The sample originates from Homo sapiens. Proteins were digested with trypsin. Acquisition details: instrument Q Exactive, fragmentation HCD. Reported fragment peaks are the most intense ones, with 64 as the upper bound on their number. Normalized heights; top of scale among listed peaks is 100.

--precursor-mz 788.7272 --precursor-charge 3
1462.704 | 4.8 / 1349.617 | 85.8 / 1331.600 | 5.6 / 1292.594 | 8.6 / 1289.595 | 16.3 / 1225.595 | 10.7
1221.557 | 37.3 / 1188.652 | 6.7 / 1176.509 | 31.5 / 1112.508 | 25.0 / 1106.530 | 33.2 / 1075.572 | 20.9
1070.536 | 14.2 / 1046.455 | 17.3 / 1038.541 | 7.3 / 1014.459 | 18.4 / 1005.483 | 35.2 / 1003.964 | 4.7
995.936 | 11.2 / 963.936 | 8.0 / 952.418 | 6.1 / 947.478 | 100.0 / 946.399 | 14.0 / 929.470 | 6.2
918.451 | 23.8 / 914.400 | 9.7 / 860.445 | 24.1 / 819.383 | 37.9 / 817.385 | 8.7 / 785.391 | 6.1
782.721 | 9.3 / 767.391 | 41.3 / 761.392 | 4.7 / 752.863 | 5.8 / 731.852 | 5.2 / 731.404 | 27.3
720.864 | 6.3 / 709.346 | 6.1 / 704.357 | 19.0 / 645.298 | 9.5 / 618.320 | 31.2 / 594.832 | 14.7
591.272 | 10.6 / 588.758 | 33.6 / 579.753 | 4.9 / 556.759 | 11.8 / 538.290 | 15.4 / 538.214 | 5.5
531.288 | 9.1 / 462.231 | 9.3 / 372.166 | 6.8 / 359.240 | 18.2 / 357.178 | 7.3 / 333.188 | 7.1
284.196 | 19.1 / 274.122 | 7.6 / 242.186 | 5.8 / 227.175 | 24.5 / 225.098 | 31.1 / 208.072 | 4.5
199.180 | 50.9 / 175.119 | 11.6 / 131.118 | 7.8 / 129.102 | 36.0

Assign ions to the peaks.
- y1, 175.119
- y3, 359.240
- y5, 531.288
- y6, 618.320
- y7, 731.404
- y8, 860.445
- y9, 947.478
- y10, 1075.572
- y10 2+, 538.290
- y11, 1188.652
- y11 2+, 594.832
- y19 2+, 1070.536
- b2, 225.098
- b3, 372.166
- b10, 1176.509
- b10 2+, 588.758
- b11, 1289.595
- b11 2+, 645.298
- b12 2+, 709.346
- b13 2+, 752.863
- b14 2+, 817.385
- y9-H2O, 929.470
- y19-CH4SO 2+, 1038.541
- b10-CH4SO, 1112.508
- b10-H2O 2+, 579.753
- b11-CH4SO, 1225.595
- precursor-CH4SO 3+, 767.391
- precursor-H2O 3+, 782.721
- internal LK, 242.186
- internal GDLA, 357.178

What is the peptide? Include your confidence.
SHFGRDLM(+15.99)TDLKSEISGDLAR
Match probability: 99%
Other possibilities: none in contention

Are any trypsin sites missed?
Yes, 2; the enzyme did not cut after R5 and K12.

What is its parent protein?
Annexin A6 (ANXA6, P08133), residues 407 to 427.

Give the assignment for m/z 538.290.
m/z 538.290: y10 2+, the last 10 residues (KSEISGDLAR), charge 2+.

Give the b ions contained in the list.
b2, b3, b10, b11, b12, b13 and b14.